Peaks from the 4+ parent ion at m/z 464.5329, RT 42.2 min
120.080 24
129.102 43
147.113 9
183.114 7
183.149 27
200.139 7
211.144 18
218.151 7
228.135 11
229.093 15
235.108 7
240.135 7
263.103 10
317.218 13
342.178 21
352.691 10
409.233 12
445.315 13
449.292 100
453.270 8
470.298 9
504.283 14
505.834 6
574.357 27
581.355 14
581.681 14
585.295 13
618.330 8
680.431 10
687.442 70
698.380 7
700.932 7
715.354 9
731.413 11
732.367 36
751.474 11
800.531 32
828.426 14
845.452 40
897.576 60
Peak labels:
- y1 +K, 147.113
- y2 +A, 218.151
- y3 +V, 317.218
- y4 +K, 445.315
- y5 +E, 574.357
- y6 +L, 687.442
- y7 +L, 800.531
- y8 +P, 897.576
- y8 2+, 449.292
- y9 2+ +L, 505.834
- y12 2+ +KDF, 700.932
- y15 3+ +NNL, 581.355
- b2 +IN, 228.135
- b3 +N, 342.178
- b6 +LKD, 698.380
- b7 +F, 845.452
- y1-H2O, 129.102
- b7-NH3, 828.426
- a2, 200.139
- LP-CO internal, 183.149
- LP internal, 211.144
- NN internal, 229.093
- DF-CO internal, 235.108
- DF internal, 263.103
- PLLE internal, 453.270
- LEKV internal, 470.298
- LKDF internal, 504.283
- PLLEKV internal, 680.431
- imm. F, 120.080
Putative peptide: INNLKDFLPLLEKVAK
How sure: near certain, 99%
Other candidates: none close
Calculated mass: 1854.0979 Da | Explained intensity: 82% | Cleavages seen: 14 of 15 | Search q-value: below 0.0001 | Protein: Chaperonin GroEL (groEL, B2UKV8) | Residues: 226-241 | Protein's organism: Akkermansia muciniphila | Measured neutral mass: 1854.102 Da | Residues the ladder does not order: K5-D6

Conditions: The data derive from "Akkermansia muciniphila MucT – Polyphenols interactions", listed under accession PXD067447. The analysed material came from Akkermansia muciniphila ATCC BAA-835. Sample details: strain: MucT (ATCC BAA-835); material: cells; medium: basal medium; treatment: vehicle control; time: 12 h. The proteins underwent trypsin digestion. Which instrument and fragmentation? Orbitrap Exploris 480 and HCD.